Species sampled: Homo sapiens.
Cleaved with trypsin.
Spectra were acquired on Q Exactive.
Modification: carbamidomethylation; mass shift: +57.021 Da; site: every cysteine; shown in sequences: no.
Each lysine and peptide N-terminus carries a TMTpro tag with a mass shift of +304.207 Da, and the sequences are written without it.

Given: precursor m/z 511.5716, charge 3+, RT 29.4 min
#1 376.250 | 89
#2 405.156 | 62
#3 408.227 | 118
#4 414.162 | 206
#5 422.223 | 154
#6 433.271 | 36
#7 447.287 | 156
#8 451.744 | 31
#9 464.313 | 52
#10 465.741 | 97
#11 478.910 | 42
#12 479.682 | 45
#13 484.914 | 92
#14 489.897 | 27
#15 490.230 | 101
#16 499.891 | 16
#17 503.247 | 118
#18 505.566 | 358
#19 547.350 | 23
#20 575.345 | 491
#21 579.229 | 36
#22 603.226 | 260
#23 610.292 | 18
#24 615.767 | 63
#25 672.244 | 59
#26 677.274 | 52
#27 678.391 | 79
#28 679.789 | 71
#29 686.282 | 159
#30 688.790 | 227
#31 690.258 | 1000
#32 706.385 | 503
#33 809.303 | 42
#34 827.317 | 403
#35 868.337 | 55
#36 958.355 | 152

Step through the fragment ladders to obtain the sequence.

Precursor (3+) at m/z 511.5716: neutral mass 1531.693 Da.

y series, C-terminal residue first, counted from water plus a proton (19.018):
y ion 603.226: +584.208 = a stretch that the mass alone does not identify
y ion 690.258: +87.032 = S
y ion 827.317: +137.059 = H
y ion 958.355: +131.038 = M
From the last y ion to the whole peptide (MH+): 574.35 = a gap, perhaps N + R, after taking off the terminal +304.21

b fragments, read from the N-terminus, starting with one proton (1.007):
b1 376.250: +375.243 = A with the terminal +304.21
b2 447.287: +71.037 = A
b3 575.345: +128.058 = Q
b4 706.385: +131.040 = M

Together the steps give AAQMHS[584.208], with each open stretch written as its mass.

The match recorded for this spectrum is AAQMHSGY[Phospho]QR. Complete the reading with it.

GY[Phospho]QR weighs 584.211, for the gap of 584.208.
Peptide mass: 1531.693 Da (calculated).

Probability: 99%
Ion assignments: 690.258: y5; 706.385: b4; 575.345: b3; 827.317: y6; 505.566: precursor-H2O^3; 603.226: y4; 414.162: y6^2; 447.287: b2; 422.223: b5^2; 958.355: y7; 465.741: b6^2; 376.250: b1; 678.391: a4; 679.789: b9^2; 615.767: b8^2; 405.156: y6-H2O^2; 672.244: y5-H2O; 479.682: y7^2; 478.910: precursor-H3PO4^3; 809.303: y6-H2O; 579.229: y9^2; 547.350: a3